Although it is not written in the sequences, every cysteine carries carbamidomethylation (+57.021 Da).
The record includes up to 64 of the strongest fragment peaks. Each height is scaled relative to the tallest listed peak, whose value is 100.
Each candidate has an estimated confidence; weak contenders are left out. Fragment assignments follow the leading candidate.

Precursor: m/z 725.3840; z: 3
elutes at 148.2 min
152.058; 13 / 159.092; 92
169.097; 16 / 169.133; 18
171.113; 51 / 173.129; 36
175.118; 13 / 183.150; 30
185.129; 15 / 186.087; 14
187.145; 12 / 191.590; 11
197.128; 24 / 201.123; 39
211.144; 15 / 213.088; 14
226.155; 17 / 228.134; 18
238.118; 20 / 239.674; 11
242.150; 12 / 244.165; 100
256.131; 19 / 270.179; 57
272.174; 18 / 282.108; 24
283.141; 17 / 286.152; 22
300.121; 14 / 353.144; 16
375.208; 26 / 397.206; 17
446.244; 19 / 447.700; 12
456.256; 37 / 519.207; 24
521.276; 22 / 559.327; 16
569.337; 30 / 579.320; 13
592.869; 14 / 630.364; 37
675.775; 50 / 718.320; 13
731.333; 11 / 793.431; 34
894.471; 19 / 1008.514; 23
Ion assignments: 244.165 (y(2)), 159.092 (imm. W), 270.179 (b(3)), 171.113 (b(2)), 630.364 (y(6)), 456.256 (b(4)), 793.431 (y(7)), 569.337 (b(5)), 375.208 (y(3)), 282.108 (internal DPS-18), 1008.514 (y(9)), 238.118 (internal PSA-18), 256.131 (internal PSA), 446.244 (y(4)), 894.471 (y(8)), 228.134 (internal IN), 226.155 (y(2)-18), 559.327 (y(5)), 185.129 (internal AI), 300.121 (internal DPS), 213.088 (internal DP)
Match: GLVWLDPSAINNTYALAMPK [confident, 99%]
Mods: none; Calculated mass: 2173.1242 Da; Precursor mass error: +2.8 ppm; Bond coverage: 12 of 19; Protein: Substrate-binding region of ABC-type glycine betaine transport system: QATfamily (Rmet_0800, Q1LQ90); Location: 133-152; Species: Cupriavidus metallidurans; Measured neutral mass: 2173.130 Da; Residues whose order the peaks leave open: G1-L2, D6-N11, P19-K20

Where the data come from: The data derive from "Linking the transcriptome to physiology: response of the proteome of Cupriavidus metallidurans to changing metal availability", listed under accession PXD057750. The material is from Cupriavidus metallidurans CH34. Conditions of this sample: medium: Tris-buffered mineral salt medium with sodium gluconate. Cleavage enzyme: trypsin. The measurements used Orbitrap Exploris 480 as the mass spectrometer and HCD for fragmentation.